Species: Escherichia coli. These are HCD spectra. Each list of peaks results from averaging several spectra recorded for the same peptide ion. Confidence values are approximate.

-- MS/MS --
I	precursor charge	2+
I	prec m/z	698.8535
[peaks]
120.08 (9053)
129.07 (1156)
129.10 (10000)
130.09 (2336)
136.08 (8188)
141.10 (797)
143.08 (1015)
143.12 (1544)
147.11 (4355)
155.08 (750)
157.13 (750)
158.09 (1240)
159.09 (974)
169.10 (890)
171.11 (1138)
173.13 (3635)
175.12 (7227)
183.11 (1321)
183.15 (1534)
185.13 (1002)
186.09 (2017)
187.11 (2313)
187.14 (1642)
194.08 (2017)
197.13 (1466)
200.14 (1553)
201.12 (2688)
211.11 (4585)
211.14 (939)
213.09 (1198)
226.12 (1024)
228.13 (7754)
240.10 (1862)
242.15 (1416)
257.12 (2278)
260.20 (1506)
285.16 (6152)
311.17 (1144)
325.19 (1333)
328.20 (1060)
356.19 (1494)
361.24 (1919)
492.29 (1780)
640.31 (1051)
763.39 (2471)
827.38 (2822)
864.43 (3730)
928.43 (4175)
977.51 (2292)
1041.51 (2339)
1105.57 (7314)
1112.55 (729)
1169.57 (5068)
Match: VQGALTGM[Oxidation]MMTLK
Chance of being right: 0.55
Competing matches: VQGALTGMM[Oxidation]MTLK (confidence 0.40)
Localization is not certain.
Protein: Argininosuccinate lyase (argH, P11447)
Species: Escherichia coli
What each peak is for the first candidate:
ion	m/z
y1	147.11
y2	260.20
y3	361.24
y4	492.29
y7	827.38
y8	928.43
y9	1041.51
y10	1112.55
y11	1169.57
b2	228.13
b3	285.16
b4	356.19
y1-18	129.10
y1-17	130.09
y7-64	763.39
y8-64	864.43
y9-64	977.51
y11-64	1105.57
y12-18^2	640.31
b2-17	211.11
a2	200.14
a4	328.20
GAL internal	242.15
QGA internal	257.12